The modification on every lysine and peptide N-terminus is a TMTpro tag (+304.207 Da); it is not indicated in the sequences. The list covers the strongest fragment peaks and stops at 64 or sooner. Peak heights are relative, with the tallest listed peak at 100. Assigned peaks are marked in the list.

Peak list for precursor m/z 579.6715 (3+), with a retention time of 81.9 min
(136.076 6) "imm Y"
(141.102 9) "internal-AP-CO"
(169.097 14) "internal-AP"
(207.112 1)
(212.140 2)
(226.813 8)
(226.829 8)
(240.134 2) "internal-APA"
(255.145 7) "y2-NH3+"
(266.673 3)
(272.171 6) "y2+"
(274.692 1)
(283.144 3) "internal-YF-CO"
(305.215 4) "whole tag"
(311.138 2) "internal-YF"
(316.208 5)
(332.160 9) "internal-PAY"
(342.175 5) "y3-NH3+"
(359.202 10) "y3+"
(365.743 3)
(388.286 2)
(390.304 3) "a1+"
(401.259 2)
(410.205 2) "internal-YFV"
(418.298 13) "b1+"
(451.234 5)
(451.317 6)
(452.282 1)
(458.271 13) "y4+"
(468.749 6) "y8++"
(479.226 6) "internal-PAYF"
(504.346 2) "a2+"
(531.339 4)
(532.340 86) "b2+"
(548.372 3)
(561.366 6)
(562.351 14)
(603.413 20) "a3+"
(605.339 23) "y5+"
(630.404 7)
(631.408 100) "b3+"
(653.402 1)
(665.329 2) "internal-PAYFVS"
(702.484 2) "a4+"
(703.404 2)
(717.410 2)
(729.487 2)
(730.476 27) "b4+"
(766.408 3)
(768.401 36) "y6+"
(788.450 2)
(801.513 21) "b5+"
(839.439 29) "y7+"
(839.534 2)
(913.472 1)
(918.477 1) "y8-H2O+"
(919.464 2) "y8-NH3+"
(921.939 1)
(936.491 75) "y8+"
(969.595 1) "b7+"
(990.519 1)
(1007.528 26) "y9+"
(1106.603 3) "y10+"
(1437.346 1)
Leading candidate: INVVAPAYFVSPR (0.99)
Mods: only the fixed ones; Molecular formula: C76[13C]7H130N18[15N]2O20; Calculated mass: 1735.9946 Da; Matched intensity: 85%; Cleavages seen: 11 of 12; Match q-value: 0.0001; Source protein: Uncharacterized protein (Bd3026, Q6MIW9); Residues: 1438-1450; Protein's organism: Bdellovibrio bacteriovorus

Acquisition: The sample was taken from Bdellovibrio bacteriovorus HD100. The sample: strain: HD100 and K-12 MG1655; material: cell pellet; genotype: wild type; medium: Ca/HEPES buffer. The protease used was trypsin. Instrument for these spectra: Orbitrap Fusion Lumos.